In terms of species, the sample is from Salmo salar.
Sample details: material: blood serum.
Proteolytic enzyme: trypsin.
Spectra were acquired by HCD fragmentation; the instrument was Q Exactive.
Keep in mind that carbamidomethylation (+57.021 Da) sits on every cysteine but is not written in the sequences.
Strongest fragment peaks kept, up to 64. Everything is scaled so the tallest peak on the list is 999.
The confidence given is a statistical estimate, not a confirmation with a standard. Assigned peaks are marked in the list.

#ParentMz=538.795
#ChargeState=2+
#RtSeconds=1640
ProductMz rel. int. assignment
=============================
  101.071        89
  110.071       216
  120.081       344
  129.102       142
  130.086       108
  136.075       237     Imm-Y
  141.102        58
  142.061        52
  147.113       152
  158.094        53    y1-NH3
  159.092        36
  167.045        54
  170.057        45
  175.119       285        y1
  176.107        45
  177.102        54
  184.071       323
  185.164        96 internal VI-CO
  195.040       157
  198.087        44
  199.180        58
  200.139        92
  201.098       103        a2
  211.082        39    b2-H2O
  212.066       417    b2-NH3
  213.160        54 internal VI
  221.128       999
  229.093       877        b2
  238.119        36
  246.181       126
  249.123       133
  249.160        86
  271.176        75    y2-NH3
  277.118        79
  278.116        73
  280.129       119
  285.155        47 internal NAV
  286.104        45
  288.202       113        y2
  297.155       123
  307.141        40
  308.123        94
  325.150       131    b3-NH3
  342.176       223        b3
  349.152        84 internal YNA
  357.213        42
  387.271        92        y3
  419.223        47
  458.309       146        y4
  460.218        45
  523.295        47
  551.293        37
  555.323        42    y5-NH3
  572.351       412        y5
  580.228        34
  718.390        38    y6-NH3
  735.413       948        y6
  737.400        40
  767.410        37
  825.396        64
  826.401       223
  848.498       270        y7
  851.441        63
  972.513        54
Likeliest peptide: NNIYNAVIR
Posterior probability: 0.99
PTMs: none; Bonds covered: 7 of 8; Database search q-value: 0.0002; Neutral mass: 1075.575 Da